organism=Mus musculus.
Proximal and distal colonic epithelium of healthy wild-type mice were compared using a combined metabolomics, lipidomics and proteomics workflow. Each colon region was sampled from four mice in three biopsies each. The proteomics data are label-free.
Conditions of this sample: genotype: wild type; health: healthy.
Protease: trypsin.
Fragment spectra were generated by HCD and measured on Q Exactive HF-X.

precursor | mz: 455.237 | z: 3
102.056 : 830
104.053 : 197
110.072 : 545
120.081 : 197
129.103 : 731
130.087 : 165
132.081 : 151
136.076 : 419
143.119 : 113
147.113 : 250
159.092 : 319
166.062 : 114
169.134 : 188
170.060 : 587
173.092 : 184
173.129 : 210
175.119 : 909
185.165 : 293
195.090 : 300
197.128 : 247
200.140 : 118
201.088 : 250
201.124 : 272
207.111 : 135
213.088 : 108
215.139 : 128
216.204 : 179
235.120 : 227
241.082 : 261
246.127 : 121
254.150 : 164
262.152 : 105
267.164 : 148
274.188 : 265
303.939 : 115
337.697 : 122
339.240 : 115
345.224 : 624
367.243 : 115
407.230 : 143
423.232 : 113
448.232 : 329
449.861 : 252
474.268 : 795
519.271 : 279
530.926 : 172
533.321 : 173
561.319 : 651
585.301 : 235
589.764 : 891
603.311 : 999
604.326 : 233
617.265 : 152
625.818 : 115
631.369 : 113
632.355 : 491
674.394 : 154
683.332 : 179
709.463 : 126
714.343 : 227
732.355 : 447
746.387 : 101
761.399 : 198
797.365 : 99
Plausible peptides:
- GHPVGLAEEEAVR, 0.99
Elemental formula: C58H94N18O20
Species: Mus musculus
Order not shown by the fragments: G1-H2, P3-G5
Marked peaks:
* 603.311 = y5
* 175.119 = y1
* 102.056 = imm(E)
* 474.268 = y4
* 561.319 = b6
* 345.224 = y3
* 110.072 = imm(H)
* 632.355 = b7
* 732.355 = y6
* 448.232 = b5
* 195.090 = b2
* 274.188 = y2
* 714.343 = y6-H2O
* 761.399 = b8
* 533.321 = a6
* 254.150 = int(PVG)